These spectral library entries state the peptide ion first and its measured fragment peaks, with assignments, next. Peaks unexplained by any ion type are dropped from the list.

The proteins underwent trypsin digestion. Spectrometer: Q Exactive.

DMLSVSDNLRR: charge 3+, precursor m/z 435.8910
104.05, 127 "immonium M"
112.09, 65 "immonium R-NH3"
175.12, 250 "y1+"
219.08, 695 "a2+"
247.08, 285 "b2+"
279.68, 248 "y4++"
380.71, 140 "y6++"
430.25, 175 "y7++"
473.76, 1000 "y8++"
521.30, 135 "y9-H2O++"
530.30, 941 "y9++"
Conf.: confident